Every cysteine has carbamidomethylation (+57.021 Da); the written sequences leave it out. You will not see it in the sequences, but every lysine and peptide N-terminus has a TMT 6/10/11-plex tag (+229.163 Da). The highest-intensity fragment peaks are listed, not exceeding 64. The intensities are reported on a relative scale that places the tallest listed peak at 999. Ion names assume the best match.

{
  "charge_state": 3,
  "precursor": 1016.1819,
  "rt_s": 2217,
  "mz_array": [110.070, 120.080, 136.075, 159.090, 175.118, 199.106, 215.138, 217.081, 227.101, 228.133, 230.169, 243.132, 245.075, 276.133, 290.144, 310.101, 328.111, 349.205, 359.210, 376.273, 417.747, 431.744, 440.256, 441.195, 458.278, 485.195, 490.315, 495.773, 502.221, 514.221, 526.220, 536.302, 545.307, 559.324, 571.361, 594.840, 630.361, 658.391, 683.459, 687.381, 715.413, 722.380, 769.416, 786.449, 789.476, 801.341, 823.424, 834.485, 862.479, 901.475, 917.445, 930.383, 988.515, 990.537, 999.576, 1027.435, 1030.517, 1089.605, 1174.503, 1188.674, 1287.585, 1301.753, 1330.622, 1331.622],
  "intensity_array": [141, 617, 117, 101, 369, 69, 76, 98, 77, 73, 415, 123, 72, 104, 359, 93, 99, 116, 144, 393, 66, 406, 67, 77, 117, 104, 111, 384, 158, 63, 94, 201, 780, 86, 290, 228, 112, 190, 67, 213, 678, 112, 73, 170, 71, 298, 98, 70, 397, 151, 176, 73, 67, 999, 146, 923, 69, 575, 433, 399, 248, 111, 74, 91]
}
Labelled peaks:
990.537,b7
1027.435,y10
715.413,b5
120.080,Imm-F
1089.605,b8
1174.503,y11
230.169,tag ion
1188.674,b9
862.479,b6
175.118,y1
290.144,y2
801.341,y8
571.361,b3
1287.585,y12
658.391,b4
502.221,y4
359.210,b1
243.132,int. LE
458.278,b2
1301.753,b10
276.133,int. FQ
485.195,y4-NH3
328.111,int. PDD
217.081,int. DT
526.220,int. PEGGGQ
227.101,int. PE
215.138,int. TL
930.383,y9
228.133,int. QV
245.075,int. ED
834.485,a6
199.106,int. PE-CO
514.221,y10++
Interpretation: EVLSGFQVVLEDTLLFPEGGGQPDDR
Confidence: 99%
Calculated mass: 3045.5498 Da
Intensity explained: 64%
Bond coverage: 18 of 25
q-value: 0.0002
Neutral mass: 3045.524 Da
Order not fixed by the main ion series: E11-L14, G19-Q22, P23-D24

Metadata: They suggest casein labelled with tandem mass tags (TMT) and measured in four runs, possibly as a method or standard test. Enzymatic digestion was performed using trypsin. Peptide fragmentation: HCD.